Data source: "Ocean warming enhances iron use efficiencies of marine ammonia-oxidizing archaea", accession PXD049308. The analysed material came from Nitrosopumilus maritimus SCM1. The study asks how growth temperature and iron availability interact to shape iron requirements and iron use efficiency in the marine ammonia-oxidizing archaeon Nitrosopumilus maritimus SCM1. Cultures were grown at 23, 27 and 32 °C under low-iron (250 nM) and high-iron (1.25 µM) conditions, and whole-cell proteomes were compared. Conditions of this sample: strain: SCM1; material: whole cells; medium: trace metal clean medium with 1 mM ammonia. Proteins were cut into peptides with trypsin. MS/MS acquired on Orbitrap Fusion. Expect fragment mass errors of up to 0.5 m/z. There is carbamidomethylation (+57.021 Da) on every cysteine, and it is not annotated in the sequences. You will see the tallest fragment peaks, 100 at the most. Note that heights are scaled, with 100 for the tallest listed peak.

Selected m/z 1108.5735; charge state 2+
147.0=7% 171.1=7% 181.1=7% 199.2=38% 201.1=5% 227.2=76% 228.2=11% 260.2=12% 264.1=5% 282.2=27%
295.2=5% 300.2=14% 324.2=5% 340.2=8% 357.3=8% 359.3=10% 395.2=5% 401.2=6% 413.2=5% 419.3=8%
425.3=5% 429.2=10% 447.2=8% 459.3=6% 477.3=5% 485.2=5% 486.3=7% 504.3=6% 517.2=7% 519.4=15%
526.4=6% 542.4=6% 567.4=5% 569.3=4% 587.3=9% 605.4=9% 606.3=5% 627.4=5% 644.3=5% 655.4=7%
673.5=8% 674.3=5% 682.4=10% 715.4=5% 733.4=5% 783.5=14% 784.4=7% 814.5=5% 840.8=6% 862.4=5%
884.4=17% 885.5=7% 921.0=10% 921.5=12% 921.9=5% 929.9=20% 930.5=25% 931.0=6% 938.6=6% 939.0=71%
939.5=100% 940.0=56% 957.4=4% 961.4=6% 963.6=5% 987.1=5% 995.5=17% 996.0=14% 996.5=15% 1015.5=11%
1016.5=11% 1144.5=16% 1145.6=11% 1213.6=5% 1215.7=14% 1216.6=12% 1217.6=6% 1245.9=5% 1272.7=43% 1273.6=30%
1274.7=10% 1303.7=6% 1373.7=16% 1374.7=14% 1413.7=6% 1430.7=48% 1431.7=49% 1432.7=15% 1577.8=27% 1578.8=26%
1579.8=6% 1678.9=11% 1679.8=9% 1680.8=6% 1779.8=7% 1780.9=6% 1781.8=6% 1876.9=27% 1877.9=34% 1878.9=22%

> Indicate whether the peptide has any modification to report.
Modifications to report: none.

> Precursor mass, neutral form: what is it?
2215.132 Da, calculated as (m/z − 1.00728) × 2.

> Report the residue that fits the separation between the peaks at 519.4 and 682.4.
gap=163.0; residue=tyrosine (Y); residue mass=163.1

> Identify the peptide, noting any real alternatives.
ILIPTTFGTGAEMTTYCVLK, 99%

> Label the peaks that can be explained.
y1 = 147.0, a2 = 199.2, b2 = 227.2, y2 = 260.2, y3 = 359.3, b4-H2O = 419.3, y4 = 519.4, y5 = 682.4, y6 = 783.5, y6 isotope = 784.4, y7 = 884.4, y7 isotope = 885.5, y17++ = 939.0, y18++ = 995.5, y8 = 1015.5, y9 = 1144.5, y9 isotope = 1145.6, y10 = 1215.7, y10 isotope = 1216.6, y11 = 1272.7, y11 isotope = 1273.6, y12 = 1373.7, y12 isotope = 1374.7, y13-NH3 = 1413.7, y13 = 1430.7, y13 isotope = 1431.7, y14 = 1577.8, y14 isotope = 1578.8, y15 = 1678.9, y15 isotope = 1679.8, y16 = 1779.8, y16 isotope = 1780.9, y17 = 1876.9, y17 isotope = 1877.9